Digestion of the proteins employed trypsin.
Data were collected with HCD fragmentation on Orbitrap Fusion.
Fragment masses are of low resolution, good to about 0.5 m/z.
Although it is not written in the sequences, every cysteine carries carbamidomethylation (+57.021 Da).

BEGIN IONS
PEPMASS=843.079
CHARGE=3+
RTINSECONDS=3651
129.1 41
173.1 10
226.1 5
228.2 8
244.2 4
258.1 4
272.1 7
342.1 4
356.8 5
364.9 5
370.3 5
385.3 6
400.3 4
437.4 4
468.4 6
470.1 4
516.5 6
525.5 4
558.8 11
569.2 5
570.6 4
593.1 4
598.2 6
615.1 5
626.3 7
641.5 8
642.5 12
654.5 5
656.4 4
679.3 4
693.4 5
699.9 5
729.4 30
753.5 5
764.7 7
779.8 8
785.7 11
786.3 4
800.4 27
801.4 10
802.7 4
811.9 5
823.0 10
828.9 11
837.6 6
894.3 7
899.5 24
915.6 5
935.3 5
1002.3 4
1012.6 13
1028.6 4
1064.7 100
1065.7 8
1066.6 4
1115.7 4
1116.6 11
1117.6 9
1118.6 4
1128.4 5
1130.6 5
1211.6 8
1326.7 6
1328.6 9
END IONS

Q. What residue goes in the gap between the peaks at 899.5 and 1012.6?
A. Here the gap is 113.1, a match for leucine or isoleucine (L/I) with its residue mass of 113.1.

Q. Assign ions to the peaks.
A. y6 = 729.4 | y7 +A = 800.4 | y8 +V = 899.5 | y9 +L = 1012.6 | y12 +ADK = 1326.7 | y20++ = 1064.7 | b1 +(+43.01)-E = 173.1 | b2 +V = 272.1 | b3 +K = 400.3 | b5 +PE = 626.3 | b10 = 1130.6 | b19++ = 1028.6 | a2 = 244.2 | y7 13C = 801.4

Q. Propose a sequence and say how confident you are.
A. (+43.01)-EVKPEDNGFAAADKLVAPCPAER (85%)

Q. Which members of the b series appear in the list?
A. b1, b2, b3, b5, b10 and b19.

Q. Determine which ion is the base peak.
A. That peak, m/z 1064.7, is y20++: the last 20 residues (PEDNGFAAADKLVAPCPAER), charge 2+.

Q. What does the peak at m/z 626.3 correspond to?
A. The signal at m/z 626.3 is annotated b5: the first 5 residues (EVKPE), charge 1+.